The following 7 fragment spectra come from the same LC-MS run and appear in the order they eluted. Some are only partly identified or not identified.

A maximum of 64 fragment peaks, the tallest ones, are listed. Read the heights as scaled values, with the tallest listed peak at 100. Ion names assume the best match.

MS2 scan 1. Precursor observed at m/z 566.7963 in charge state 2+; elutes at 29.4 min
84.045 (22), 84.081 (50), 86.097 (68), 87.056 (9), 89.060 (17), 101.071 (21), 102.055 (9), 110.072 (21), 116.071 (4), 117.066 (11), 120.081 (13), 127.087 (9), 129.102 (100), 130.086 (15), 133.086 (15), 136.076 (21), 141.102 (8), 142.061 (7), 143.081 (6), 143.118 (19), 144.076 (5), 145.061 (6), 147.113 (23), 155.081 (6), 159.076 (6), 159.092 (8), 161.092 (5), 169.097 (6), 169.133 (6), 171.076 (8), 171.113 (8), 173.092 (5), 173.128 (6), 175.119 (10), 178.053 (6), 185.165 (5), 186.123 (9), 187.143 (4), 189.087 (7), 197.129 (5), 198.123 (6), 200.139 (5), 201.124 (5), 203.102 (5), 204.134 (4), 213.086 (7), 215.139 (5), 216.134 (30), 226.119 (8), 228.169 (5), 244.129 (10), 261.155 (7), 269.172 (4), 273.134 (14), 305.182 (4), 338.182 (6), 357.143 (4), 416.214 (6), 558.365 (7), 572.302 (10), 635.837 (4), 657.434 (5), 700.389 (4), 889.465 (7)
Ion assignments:
mz,ion
147.113,y1
305.182,y3
889.465,y9
145.061,b1
244.129,b2
129.102,y1-18
130.086,y1-17
200.139,y2-18
201.124,y2-17
226.119,b2-18
117.066,a1
216.134,a2
84.045,immonium E-18
84.081,immonium K-17
86.097,immonium L/I
102.055,immonium E
Leading candidate: (cam)-SVEAAAELSAK (40%)

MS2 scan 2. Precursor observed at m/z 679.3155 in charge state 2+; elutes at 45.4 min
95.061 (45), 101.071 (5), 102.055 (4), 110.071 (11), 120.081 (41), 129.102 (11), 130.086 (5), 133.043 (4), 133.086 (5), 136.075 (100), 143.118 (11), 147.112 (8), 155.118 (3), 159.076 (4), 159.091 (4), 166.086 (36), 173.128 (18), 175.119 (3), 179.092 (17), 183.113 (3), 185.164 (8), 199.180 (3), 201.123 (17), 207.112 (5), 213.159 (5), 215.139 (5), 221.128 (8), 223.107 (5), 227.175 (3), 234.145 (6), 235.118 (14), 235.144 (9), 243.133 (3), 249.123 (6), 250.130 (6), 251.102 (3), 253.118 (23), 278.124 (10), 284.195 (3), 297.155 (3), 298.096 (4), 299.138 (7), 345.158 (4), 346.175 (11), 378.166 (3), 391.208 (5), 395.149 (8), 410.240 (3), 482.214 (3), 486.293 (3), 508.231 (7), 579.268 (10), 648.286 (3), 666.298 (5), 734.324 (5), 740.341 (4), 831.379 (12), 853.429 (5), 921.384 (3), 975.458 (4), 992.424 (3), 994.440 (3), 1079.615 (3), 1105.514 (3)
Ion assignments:
mz,ion
166.086,y1
253.118,y2
734.324,y6
831.379,y7
994.440,y8
201.123,b2
921.384,b7
1105.514,b9
183.113,b2-18
346.175,b3-18
173.128,a2
159.076,int. AS
223.107,int. SY-28
235.118,int. PH
251.102,int. SY
298.096,int. HC(cam)
345.158,int. C(cam)LA
395.149,int. PHC(cam)
482.214,int. HC(cam)LA
508.231,int. PHC(cam)L
579.268,int. PHC(cam)LA
666.298,int. PHC(cam)LAS
110.071,immonium H
120.081,immonium F
133.043,immonium C(cam)
136.075,immonium Y
Leading candidate: LSYYPHC(cam)LASF (99%)

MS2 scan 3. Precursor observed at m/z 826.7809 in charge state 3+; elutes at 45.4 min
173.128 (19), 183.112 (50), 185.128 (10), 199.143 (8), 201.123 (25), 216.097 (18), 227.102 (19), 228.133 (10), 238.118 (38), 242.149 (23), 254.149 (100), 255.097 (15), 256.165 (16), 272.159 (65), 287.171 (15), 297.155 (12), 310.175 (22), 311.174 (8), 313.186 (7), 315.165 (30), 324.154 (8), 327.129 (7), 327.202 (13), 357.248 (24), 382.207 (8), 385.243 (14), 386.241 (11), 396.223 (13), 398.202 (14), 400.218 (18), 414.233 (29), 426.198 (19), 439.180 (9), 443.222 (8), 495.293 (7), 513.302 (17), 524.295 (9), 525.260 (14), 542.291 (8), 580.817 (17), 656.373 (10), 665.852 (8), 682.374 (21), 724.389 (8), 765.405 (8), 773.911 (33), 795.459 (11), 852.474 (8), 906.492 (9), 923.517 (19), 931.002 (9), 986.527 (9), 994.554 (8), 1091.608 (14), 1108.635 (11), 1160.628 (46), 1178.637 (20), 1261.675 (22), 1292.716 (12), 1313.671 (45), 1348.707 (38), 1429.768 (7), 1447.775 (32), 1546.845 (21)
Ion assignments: -
Leading candidate: unknown

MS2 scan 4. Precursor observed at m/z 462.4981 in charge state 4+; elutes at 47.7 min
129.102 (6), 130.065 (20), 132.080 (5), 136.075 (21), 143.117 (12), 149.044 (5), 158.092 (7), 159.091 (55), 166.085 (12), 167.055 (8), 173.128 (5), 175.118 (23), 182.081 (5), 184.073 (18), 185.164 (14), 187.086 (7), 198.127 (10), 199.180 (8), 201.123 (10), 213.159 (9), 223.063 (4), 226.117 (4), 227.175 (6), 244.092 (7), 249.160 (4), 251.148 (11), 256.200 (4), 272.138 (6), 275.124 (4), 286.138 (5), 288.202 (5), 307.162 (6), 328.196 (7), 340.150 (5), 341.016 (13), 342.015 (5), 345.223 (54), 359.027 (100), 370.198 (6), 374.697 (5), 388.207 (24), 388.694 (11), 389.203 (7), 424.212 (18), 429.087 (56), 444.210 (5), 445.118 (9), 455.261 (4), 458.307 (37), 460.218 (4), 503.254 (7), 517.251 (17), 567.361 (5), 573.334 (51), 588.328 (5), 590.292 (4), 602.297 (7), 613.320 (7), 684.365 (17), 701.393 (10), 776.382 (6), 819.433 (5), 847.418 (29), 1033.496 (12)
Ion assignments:
mz,ion
175.118,y1
288.202,y2
345.223,y3
458.307,y4
573.334,y5
701.393,y6
251.148,b2
388.207,b3
613.320,b5
307.162,b5^2
776.382,b6
388.694,b6^2
847.418,b7
424.212,b7^2
1033.496,b8
517.251,b8^2
158.092,y1-17
328.196,y3-17
684.365,y6-17
370.198,b3-18
226.117,int. PQ
244.092,int. QD
275.124,int. HH
286.138,int. DLG
460.218,int. PQYA
136.075,immonium Y
159.091,immonium W
Leading candidate: IHHPQYAWLQDLGLR (99%)

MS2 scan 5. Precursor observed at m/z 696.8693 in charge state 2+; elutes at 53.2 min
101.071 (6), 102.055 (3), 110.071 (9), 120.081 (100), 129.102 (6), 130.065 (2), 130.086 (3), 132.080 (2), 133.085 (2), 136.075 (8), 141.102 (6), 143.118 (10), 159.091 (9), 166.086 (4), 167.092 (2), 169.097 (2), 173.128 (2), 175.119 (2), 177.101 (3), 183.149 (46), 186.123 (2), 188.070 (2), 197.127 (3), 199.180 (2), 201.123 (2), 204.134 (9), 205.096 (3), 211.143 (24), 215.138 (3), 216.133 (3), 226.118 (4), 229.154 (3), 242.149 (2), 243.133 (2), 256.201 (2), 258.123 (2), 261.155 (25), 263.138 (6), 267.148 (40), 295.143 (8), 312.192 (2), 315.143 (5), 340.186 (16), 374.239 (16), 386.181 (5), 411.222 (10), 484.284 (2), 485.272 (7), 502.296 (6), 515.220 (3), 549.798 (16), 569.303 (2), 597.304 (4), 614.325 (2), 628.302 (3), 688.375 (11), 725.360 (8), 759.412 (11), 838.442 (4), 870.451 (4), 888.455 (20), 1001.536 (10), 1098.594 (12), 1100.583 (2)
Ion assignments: -
Leading candidate: no peptide assigned

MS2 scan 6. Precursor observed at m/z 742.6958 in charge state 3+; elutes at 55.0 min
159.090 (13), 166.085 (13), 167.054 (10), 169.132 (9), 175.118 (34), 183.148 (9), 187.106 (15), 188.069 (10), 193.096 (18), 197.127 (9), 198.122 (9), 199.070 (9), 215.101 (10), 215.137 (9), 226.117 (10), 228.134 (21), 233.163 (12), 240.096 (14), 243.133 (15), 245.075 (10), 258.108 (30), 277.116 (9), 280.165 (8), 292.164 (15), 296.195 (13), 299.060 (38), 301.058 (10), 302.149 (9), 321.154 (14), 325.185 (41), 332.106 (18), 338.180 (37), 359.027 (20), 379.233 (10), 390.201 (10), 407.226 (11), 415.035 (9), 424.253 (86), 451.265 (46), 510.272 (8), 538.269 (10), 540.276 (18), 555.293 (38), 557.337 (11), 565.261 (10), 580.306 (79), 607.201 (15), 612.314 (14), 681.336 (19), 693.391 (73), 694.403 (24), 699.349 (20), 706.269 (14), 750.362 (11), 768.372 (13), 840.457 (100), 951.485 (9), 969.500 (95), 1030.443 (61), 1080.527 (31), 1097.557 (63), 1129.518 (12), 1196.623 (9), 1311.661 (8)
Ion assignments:
mz,ion
175.118,y1
338.180,y2
451.265,y3
580.306,y4
693.391,y5
840.457,y6
969.500,y7
1097.557,y8
1196.623,y9
1311.661,y10
226.117,b2
325.185,b3
424.253,b4
555.293,b5
612.314,b6
699.349,b7
1030.443,b10
1129.518,b11
321.154,y2-17
951.485,y7-18
1080.527,y8-17
540.276,y8-18^2
681.336,b7-18
768.372,b8-18
198.122,a2
169.132,int. PV-28
187.106,int. DV-28
197.127,int. PV
215.101,int. DV
215.137,int. LE-28
228.134,int. VQ
240.096,int. QE-18
243.133,int. LE
245.075,int. ED
258.108,int. QE
277.116,int. EF
296.195,int. PVV
332.106,int. SED
390.201,int. EFL
Leading candidate: (cam)-APVVMGSSEDVQEFLEIYR (75%)

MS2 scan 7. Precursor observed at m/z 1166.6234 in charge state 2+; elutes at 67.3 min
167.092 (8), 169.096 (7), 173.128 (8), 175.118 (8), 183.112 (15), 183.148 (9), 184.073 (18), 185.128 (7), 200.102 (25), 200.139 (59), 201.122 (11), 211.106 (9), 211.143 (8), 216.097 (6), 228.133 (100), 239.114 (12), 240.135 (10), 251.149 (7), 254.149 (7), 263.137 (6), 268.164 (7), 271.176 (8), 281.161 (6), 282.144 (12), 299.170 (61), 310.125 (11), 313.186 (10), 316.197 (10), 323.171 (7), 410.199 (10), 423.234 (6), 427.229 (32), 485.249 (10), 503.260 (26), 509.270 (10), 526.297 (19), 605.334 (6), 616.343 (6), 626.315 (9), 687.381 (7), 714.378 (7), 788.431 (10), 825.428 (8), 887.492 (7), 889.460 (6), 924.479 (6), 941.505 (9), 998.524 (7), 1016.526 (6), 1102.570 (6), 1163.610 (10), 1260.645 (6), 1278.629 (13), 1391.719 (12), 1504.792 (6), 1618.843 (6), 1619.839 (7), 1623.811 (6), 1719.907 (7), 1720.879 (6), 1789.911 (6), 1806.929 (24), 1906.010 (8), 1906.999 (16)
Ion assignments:
mz,ion
503.260,y4
616.343,y5
687.381,y6
788.431,y7
887.492,y8
1016.526,y9
1163.610,y10
1278.629,y11
1391.719,y12
1504.792,y13
1618.843,y14
1719.907,y15
1806.929,y16
1906.010,y17
228.133,b2
299.170,b3
427.229,b4
526.297,b5
714.378,b7
941.505,b9
485.249,y4-18
998.524,y9-18
1789.911,y16-17
211.106,b2-17
281.161,b3-18
282.144,b3-17
410.199,b4-17
509.270,b5-17
924.479,b9-17
200.139,a2
271.176,a3
173.128,int. VT-28
183.112,int. VT-18
185.128,int. LA
200.102,int. AQ
201.122,int. VT
216.097,int. TN
239.114,int. HT
251.149,int. LH
313.186,int. LAQ
423.234,int. TALH
1619.839,y14+i
1906.999,y17+i
Leading candidate: NLAQVSTNLLDFEVTALHTVF (90%)

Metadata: Experimental condition: material: liver. Protease used: trypsin. Fragmentation: HCD.